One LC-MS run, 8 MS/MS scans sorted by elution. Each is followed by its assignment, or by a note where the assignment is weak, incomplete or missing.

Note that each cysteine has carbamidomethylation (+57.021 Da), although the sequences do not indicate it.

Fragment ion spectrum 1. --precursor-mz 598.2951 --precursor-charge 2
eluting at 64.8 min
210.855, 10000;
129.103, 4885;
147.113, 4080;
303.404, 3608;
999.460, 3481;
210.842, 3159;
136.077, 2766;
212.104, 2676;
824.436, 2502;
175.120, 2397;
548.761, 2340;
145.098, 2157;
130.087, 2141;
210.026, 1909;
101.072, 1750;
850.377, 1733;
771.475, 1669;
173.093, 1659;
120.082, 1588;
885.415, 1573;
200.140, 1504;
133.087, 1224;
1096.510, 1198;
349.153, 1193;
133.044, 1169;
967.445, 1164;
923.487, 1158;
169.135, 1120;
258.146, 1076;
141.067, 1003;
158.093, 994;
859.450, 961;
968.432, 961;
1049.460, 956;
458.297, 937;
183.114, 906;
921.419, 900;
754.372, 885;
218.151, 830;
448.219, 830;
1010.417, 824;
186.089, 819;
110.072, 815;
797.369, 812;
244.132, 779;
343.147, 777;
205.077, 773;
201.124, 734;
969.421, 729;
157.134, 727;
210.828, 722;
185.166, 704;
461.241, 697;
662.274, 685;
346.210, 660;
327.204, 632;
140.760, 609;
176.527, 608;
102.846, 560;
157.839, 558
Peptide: VPNMTVADAQK plus a sodium ion in place of a proton (+21.982 Da), site not determined (highly likely, 90%)
Source protein: Succinate-semialdehyde dehydrogenase (Ssadh, Q9VBP6); Precursor neutral mass: 1194.576 Da
Fragment annotation:
| m/z | ion |
|---|---|
| 101.072 | imm(Q) |
| 129.103 | y1-H2O |
| 130.087 | y1-NH3 |
| 147.113 | y1 |
| 169.135 | a2 |
| 258.146 | y2-NH3 |
| 343.147 | internal PNM |
| 346.210 | y3 |
| 548.761 | y10++ |
| 754.372 | y7 |
| 850.377 | b8 |
| 885.415 | y8 |
| 921.419 | b9 |
| 999.460 | y9 |
| 1096.510 | y10 |

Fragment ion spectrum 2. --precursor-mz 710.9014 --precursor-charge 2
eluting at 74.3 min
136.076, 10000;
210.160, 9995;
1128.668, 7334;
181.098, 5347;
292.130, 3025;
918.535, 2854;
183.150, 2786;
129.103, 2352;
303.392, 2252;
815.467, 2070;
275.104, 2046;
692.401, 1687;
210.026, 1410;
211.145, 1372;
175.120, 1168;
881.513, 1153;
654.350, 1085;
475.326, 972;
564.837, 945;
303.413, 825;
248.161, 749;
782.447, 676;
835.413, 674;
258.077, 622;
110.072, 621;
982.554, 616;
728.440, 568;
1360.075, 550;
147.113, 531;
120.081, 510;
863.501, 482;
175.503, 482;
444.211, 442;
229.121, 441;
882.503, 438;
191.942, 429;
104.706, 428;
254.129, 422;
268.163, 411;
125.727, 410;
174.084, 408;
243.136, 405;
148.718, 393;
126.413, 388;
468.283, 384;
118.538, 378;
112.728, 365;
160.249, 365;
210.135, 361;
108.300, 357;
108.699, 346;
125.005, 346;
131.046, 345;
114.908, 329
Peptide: YQPISENIKVTK picked at isotope +1 (more likely than not, 80%)
Precursor neutral mass: 1419.788 Da (M+1 peak)
Fragment annotation:
| m/z | ion |
|---|---|
| 129.103 | y1-H2O |
| 136.076 | imm(Y) |
| 147.113 | y1 |
| 248.161 | y2 |
| 275.104 | b2-NH3 |
| 292.130 | b2 |
| 444.211 | internal ISEN |
| 475.326 | y4 |
| 564.837 | y10++ |
| 654.350 | internal PISENI |
| 918.535 | y8 |
| 1128.668 | y10 |

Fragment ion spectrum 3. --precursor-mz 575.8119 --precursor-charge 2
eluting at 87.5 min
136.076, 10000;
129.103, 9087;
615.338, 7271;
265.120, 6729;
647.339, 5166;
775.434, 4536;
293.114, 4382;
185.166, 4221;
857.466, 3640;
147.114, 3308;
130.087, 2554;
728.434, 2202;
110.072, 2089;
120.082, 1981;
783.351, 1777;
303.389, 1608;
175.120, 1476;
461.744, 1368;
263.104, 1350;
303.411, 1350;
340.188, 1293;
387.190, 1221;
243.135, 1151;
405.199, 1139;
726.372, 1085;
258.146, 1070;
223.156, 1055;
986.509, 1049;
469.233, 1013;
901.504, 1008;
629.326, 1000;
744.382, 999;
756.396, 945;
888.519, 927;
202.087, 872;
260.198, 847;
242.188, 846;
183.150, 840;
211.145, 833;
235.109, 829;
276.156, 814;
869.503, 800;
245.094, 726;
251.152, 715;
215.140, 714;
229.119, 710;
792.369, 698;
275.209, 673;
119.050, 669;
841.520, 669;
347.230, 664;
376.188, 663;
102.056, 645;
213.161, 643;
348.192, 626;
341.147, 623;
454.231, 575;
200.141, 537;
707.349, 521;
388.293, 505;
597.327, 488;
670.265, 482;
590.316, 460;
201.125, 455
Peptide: [+27.9949]-SFLKGNESLK (highly likely, 85%)
Modified residues: formylation on the N-terminus; Calculated mass: 1149.6030 Da; Explained intensity: 33%; Precursor neutral mass: 1149.609 Da
Fragment annotation:
| m/z | ion |
|---|---|
| 102.056 | imm(E) |
| 120.082 | imm(F) |
| 129.103 | y1-H2O |
| 130.087 | y1-NH3 |
| 147.114 | y1 |
| 235.109 | a2 |
| 242.188 | y2-H2O |
| 245.094 | b2-H2O |
| 260.198 | y2 |
| 263.104 | b2 |
| 347.230 | y3 |
| 348.192 | a3 |
| 376.188 | b3 |
| 590.316 | y5 |
| 629.326 | y6-H2O |
| 647.339 | y6 |
| 775.434 | y7 |
| 888.519 | y8 |

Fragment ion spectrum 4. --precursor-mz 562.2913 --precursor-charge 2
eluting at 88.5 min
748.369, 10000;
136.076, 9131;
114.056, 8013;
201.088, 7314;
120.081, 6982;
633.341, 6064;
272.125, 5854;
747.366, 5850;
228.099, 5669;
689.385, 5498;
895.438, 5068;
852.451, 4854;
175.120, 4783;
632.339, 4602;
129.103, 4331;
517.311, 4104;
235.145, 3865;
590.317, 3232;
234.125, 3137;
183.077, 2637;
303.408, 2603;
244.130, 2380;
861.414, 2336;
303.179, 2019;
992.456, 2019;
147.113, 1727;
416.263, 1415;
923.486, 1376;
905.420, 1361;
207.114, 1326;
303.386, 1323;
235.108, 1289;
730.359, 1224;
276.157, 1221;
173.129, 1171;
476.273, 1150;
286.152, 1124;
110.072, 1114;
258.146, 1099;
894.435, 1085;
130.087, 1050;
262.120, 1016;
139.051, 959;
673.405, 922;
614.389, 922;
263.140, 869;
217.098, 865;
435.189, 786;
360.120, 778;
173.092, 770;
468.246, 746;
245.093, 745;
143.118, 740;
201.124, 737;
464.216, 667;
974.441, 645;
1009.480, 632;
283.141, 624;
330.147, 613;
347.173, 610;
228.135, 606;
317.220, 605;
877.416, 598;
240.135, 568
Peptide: [+27.9949]-TAAYVNSIEK (highly likely, 85%)
Modified residues: formylation on the N-terminus; Calculated mass: 1122.5557 Da; Explained intensity: 35%; Source protein: Glutamate dehydrogenase, mitochondrial (Gdh, P54385); Precursor neutral mass: 1122.568 Da
Fragment annotation:
| m/z | ion |
|---|---|
| 129.103 | y1-H2O |
| 130.087 | y1-NH3 |
| 136.076 | imm(Y) |
| 147.113 | y1 |
| 173.092 | a2 |
| 183.077 | b2-H2O |
| 201.088 | b2 |
| 244.130 | a3 |
| 258.146 | y2-H2O |
| 272.125 | b3 |
| 276.157 | y2 |
| 435.189 | b4 |
| 464.216 | internal YVNS |
| 476.273 | y4 |
| 590.317 | y5 |
| 689.385 | y6 |
| 852.451 | y7 |
| 923.486 | y8 |

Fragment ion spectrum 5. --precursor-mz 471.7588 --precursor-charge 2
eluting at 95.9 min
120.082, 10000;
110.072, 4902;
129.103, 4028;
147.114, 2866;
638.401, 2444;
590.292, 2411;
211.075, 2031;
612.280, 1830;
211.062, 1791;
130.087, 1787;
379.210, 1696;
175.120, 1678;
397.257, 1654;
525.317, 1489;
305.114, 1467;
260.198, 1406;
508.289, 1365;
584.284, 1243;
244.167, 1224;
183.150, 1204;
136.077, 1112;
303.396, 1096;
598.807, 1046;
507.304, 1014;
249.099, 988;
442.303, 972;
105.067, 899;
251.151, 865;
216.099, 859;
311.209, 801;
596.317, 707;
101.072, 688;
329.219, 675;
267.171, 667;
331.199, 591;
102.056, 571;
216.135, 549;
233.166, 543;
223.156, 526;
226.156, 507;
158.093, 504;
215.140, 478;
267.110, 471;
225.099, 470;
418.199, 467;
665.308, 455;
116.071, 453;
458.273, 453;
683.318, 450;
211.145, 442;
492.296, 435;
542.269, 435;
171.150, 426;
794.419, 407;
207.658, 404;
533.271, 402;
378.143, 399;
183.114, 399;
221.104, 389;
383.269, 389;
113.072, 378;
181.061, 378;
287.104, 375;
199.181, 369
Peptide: [+27.9949]-EFLQHIK (highly likely, 85%)
Modified residues: formylation on the N-terminus; Calculated mass: 941.4971 Da; Explained intensity: 55%; Source protein: ATP synthase subunit alpha, mitochondrial (blw, P35381); Precursor neutral mass: 941.503 Da
Fragment annotation:
| m/z | ion |
|---|---|
| 101.072 | imm(Q) |
| 102.056 | imm(E) |
| 110.072 | imm(H) |
| 120.082 | imm(F) |
| 129.103 | y1-H2O |
| 130.087 | y1-NH3 |
| 147.114 | y1 |
| 223.156 | internal HI-CO |
| 251.151 | internal HI |
| 260.198 | y2 |
| 287.104 | b2-H2O |
| 305.114 | b2 |
| 379.210 | internal LQH |
| 397.257 | y3 |
| 418.199 | b3 |
| 492.296 | internal LQHI |
| 507.304 | y4-H2O |
| 508.289 | y4-NH3 |
| 525.317 | y4 |
| 638.401 | y5 |
| 665.308 | b5-H2O |
| 683.318 | b5 |

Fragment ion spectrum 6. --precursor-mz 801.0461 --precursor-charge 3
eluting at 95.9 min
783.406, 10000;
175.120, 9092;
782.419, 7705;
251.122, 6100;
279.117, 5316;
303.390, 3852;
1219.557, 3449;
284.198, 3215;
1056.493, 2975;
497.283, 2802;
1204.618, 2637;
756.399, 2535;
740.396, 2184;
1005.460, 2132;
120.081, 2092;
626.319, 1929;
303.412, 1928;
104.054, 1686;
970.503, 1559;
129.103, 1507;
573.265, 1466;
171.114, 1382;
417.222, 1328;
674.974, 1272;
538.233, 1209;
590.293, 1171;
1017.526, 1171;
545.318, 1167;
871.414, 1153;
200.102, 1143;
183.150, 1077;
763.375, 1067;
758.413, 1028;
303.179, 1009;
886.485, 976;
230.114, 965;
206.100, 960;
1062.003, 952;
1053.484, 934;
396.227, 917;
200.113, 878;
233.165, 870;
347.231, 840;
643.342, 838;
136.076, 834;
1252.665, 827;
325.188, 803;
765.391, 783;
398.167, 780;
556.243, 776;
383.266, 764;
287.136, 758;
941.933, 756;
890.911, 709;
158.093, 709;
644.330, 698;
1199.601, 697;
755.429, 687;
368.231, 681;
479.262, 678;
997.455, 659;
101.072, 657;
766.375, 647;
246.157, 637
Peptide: MFIGATNYENNEMNNIKNQR (highly likely, 90%)
Modified residues: none; Calculated mass: 2400.0951 Da; Explained intensity: 34%; Source protein: Aconitate hydratase, mitochondrial (mAcon1, Q9VIE8); Precursor neutral mass: 2400.116 Da
Fragment annotation:
| m/z | ion |
|---|---|
| 101.072 | imm(Q) |
| 104.054 | imm(M) |
| 120.081 | imm(F) |
| 136.076 | imm(Y) |
| 158.093 | y1-NH3 |
| 175.120 | y1 |
| 230.114 | internal GAT |
| 251.122 | a2 |
| 279.117 | b2 |
| 287.136 | internal ATN |
| 303.179 | y2 |
| 417.222 | y3 |
| 545.318 | y4 |
| 886.485 | y7 |
| 890.911 | y14++ |
| 1005.460 | y17++ |
| 1017.526 | y8 |
| 1053.484 | y18-NH3++ |
| 1062.003 | y18++ |

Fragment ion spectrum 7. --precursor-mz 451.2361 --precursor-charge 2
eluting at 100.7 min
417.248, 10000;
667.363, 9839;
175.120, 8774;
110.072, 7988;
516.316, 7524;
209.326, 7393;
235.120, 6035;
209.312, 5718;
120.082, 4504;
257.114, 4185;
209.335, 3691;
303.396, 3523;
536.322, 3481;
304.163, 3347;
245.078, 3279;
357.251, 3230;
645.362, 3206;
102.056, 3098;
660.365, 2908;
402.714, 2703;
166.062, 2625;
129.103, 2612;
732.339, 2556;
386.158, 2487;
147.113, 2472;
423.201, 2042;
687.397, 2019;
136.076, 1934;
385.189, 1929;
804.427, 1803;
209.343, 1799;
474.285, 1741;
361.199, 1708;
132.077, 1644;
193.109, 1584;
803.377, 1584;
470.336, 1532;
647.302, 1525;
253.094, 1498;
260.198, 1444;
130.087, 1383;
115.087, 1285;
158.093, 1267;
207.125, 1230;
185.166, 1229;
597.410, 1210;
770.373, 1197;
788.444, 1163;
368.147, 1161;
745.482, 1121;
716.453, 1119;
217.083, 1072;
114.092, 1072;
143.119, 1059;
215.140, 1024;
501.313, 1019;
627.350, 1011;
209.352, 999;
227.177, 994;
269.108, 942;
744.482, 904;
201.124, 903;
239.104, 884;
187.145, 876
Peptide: [+27.9949]-LDEVIER (about even, 55%)
Precursor neutral mass: 900.458 Da
Fragment annotation:
| m/z | ion |
|---|---|
| 102.056 | imm(E) |
| 114.092 | a1 |
| 158.093 | y1-NH3 |
| 175.120 | y1 |
| 239.104 | b2-H2O |
| 257.114 | b2 |
| 304.163 | y2 |
| 368.147 | b3-H2O |
| 386.158 | b3 |
| 417.248 | y3 |
| 516.316 | y4 |
| 627.350 | y5-H2O |
| 645.362 | y5 |

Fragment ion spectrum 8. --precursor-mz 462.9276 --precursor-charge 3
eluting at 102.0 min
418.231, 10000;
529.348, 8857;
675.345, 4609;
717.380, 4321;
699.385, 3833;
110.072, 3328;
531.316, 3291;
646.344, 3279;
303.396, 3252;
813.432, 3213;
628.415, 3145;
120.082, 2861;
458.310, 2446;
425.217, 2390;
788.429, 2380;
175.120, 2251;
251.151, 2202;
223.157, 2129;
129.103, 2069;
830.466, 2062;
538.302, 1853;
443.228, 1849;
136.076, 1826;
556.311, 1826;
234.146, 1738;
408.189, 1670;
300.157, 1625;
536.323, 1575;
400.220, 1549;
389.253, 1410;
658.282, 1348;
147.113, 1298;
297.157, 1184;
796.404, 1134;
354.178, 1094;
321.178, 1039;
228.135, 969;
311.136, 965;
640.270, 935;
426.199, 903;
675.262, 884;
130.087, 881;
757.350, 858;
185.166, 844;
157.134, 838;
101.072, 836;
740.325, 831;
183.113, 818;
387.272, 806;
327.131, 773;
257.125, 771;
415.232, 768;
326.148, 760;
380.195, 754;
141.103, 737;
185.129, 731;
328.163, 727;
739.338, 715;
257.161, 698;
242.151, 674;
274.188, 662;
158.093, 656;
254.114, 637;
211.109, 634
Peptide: QAQESNVVAALVR picked at isotope +2 (almost certain, 99%)
Modified residues: none; Calculated mass: 1383.7470 Da; Explained intensity: 25%; Source protein: peptidyl-tRNA hydrolase (Dmel\CG17327, Q9VG06); Precursor neutral mass: 1385.761 Da (M+2 peak)
Fragment annotation:
| m/z | ion |
|---|---|
| 101.072 | a1 |
| 158.093 | y1-NH3 |
| 175.120 | y1 |
| 242.151 | internal VAA |
| 257.161 | y2-NH3 |
| 274.188 | y2 |
| 311.136 | b3-NH3 |
| 328.163 | b3 |
| 387.272 | y3 |
| 400.220 | internal SNVV |
| 458.310 | y4 |
| 529.348 | y5 |
| 628.415 | y6 |
| 640.270 | b6-H2O |
| 658.282 | b6 |
| 739.338 | b7-H2O |
| 740.325 | b7-NH3 |
| 757.350 | b7 |
Likely interfering peptide: QGASVILADLPSSK [z=3] - y1 147.113, y2 234.146, b3 257.125, y3 321.178, y4 418.231, b5 443.228, y5 531.316, b6 556.311, y6 646.344, y7 717.380, y8 830.466

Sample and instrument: The sample derives from Drosophila melanogaster. Cleavage enzyme: trypsin. Which fragmentation method? HCD.